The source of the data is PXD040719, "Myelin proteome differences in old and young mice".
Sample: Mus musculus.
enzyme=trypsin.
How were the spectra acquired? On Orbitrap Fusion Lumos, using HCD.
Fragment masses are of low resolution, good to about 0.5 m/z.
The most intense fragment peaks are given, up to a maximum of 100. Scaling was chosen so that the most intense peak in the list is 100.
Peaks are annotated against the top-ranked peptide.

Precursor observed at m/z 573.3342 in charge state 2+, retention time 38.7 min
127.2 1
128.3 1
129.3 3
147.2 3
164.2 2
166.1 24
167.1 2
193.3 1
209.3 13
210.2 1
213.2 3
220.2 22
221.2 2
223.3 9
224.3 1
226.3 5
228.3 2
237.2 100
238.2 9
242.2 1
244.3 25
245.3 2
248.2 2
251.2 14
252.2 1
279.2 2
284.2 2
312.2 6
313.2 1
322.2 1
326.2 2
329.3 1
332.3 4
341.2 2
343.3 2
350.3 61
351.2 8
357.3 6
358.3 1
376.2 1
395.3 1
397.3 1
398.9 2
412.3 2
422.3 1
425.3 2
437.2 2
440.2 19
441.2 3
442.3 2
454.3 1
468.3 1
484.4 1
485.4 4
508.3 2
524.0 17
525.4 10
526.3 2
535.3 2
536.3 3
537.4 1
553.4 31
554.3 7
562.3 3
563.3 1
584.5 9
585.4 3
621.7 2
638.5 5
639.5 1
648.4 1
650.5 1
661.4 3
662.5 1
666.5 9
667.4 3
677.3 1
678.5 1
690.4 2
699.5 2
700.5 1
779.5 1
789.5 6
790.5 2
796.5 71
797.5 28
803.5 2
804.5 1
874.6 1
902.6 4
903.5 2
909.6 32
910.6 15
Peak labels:
147.2  y1 +K
244.3  y2 +P
357.3  y3 +L
485.4  y4 +Q
584.5  y5 +V
699.5  y6 +D
796.5  y7 +P
398.9  y7++
909.6  y8 +L
524.0  y9++ +H
237.2  b2 +VH
350.3  b3 +L
562.3  b5 +PD
661.4  b6 +V
789.5  b7 +Q
902.6  b8 +L
226.3  y2-H2O
220.2  b2-NH3
332.3  b3-H2O
209.3  a2
351.2  b3 iso1
358.3  y3 iso1
563.3  b5 iso1
585.4  y5 iso1
662.5  b6 iso1
790.5  b7 iso1
797.5  y7 iso1
903.5  b8 iso1
910.6  y8 iso1
Peptide: VHLPDVQLPK 0.90
Mass error: -5.8 ppm; Explained intensity: 66%; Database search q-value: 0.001; Protein: Periaxin (Prx, O55103); Organism: Mus musculus; Measured neutral mass: 1144.654 Da; Termini: one end was not made by the enzyme